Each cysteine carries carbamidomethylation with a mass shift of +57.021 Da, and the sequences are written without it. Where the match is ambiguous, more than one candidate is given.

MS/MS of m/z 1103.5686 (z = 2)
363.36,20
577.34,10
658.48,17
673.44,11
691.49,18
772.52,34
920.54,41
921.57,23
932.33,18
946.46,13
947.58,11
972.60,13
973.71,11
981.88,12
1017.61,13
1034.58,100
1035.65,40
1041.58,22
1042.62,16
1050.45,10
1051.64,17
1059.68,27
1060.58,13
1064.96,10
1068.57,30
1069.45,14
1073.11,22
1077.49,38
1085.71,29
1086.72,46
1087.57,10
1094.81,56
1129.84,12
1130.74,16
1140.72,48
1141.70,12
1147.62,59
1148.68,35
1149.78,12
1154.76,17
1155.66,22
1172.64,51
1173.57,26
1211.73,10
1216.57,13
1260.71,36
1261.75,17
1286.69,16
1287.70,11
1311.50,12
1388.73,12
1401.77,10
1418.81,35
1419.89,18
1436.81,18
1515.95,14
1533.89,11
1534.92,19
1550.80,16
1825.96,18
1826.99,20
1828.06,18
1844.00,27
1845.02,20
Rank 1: MIVTDLDGTLLNTQNTISEK [99%]
Modified residues: none; Formula: C93H160N24O35S; Calculated monoisotopic mass: 2205.1199 Da; Precursor error: +1.3 ppm; Bonds covered: 9 of 19; Order not fixed by the main ion series: M1-L6, G8-T9, T13-Q14, T16-I17, S18-K20
Fragment assignments: 363.36 y3, 577.34 y5, 673.44 b6, 691.49 y6, 920.54 y8, 921.57 y8 iso1, 946.46 b9, 972.60 y18-H2O++, 1017.61 y9-NH3, 1034.58 y9, 1035.65 y9 iso1, 1041.58 b10-H2O, 1042.62 b10-H2O iso1, 1059.68 b10, 1060.58 b10 iso1, 1094.81 prec-H2O++, 1147.62 y10, 1148.68 y10 iso1, 1154.76 b11-H2O, 1172.64 b11, 1173.57 b11 iso1, 1260.71 y11, 1261.75 y11 iso1, 1286.69 b12, 1287.70 b12 iso1, 1401.77 y13-NH3, 1418.81 y13, 1419.89 y13 iso1, 1533.89 y14, 1825.96 b17-H2O, 1844.00 b17

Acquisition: The sample comes from Eubacterium limosum. The sample: strain: ATCC 8486; genome: CP019962.1; material: cells; treatment: gamma-butyrobetaine as growth substrate; dose: 50 mM; medium: defined anaerobic low salt medium. Cleavage enzyme: trypsin. Tandem mass spectra were obtained on Orbitrap Fusion. Fragment masses are of low resolution, good to about 0.5 m/z.